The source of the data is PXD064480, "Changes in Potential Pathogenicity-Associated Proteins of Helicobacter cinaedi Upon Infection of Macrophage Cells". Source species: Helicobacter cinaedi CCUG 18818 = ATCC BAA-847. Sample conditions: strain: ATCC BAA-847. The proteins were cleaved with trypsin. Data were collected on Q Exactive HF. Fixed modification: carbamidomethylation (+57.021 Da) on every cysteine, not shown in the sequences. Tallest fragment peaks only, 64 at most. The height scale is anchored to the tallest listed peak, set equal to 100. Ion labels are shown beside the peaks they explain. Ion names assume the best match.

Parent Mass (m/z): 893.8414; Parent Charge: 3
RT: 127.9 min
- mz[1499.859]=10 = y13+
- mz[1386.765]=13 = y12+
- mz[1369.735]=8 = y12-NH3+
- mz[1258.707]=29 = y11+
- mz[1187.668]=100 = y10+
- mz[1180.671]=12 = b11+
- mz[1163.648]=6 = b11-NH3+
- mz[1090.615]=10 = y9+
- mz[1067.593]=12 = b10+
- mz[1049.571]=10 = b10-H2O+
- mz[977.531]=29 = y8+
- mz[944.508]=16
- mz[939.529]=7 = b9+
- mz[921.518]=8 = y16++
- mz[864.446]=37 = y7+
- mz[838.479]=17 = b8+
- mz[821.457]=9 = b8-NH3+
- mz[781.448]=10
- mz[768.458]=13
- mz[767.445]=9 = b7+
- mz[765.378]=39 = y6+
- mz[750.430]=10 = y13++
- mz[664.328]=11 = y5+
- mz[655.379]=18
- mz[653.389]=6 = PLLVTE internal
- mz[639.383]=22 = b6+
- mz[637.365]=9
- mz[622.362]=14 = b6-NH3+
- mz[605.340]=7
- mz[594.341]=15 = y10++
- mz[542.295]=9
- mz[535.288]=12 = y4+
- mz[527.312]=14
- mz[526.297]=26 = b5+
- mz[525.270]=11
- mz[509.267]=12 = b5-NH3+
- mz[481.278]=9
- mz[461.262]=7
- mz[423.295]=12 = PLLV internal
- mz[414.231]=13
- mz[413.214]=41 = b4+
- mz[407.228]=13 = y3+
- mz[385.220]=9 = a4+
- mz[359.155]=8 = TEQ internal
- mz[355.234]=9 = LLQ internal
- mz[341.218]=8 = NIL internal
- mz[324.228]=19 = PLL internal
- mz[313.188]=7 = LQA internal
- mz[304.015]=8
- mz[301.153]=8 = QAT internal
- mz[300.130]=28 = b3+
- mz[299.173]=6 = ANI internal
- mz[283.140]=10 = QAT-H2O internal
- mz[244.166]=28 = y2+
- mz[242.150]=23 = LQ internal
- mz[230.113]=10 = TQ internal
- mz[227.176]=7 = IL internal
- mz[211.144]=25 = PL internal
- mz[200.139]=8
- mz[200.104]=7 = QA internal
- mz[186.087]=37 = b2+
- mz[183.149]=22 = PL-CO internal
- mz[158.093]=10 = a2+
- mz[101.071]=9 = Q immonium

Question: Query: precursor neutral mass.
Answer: Subtract 1.00728 from the m/z and multiply the result by 3: 2678.502 Da.

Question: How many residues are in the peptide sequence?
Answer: The peptide has 24 residues.

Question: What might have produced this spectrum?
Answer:
1. NANILLQATQILQAPLLVTEQYPK 0.99

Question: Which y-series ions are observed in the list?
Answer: y2, y3, y4, y5, y6, y7, y8, y9, y10, y11, y12, y13 and y16.